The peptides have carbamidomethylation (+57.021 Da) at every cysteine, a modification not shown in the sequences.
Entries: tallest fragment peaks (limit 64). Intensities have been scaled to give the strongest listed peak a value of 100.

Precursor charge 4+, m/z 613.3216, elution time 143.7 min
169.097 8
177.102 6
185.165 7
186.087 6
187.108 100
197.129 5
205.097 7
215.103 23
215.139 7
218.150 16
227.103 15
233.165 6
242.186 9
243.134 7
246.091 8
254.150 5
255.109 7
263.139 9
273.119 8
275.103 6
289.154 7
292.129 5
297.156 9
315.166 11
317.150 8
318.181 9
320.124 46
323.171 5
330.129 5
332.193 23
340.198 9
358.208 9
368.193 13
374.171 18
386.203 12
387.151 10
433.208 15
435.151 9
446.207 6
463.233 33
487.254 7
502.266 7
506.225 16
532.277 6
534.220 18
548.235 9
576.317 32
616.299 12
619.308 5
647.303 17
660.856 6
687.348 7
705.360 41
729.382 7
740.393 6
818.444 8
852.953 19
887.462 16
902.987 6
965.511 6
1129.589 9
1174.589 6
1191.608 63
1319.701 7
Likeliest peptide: DVDGFLVGGASLKPEFIEIMNAK - secure, 99%
Modifications: none; Formula: C111H176N26O34S; Mass error: +0.4 ppm; Matched intensity: 77%; Source protein: Triosephosphate isomerase (tpi1b, A0A8P4KHR7); Protein positions: 228-250
Fragment ions: 187.108 a2, 1191.608 y10, 320.124 internal DGF, 705.360 y6, 463.233 y4, 576.317 y5, 215.103 b2, 332.193 y3, 852.953 y16++, 534.220 b5, 374.171 internal PEF, 647.303 b6, 506.225 a5, 218.150 y2, 227.103 internal PE, 433.208 internal DGFL, 616.299 internal PEFIE, 315.166 y3-NH3, 387.151 b4, 318.181 internal GFL, 242.186 internal LK, 246.091 internal MN, 273.119 internal GGAS, 818.444 y7, 687.348 y6-H2O, 205.097 internal GF, 243.134 internal IE, 502.266 internal KPEF, 215.139 internal IE-CO, 487.254 internal PEFI, 729.382 internal PEFIEI, 1319.701 y11, 965.511 y8, 1174.589 y10-NH3, 186.087 internal NA, 177.102 internal GF-CO, 446.207 y4-NH3, 330.129 b3, 619.308 a6

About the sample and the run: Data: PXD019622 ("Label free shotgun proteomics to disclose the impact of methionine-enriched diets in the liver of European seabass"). The sample analysed here came from Dicentrarchus labrax. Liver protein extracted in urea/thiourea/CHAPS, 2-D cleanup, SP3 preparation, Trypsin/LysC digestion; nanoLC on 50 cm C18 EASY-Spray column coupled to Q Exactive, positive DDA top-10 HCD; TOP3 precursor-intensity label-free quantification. Recorded for this sample: material: liver; time: 85 days of feeding. Digestion was done with trypsin. Data acquired on Q Exactive.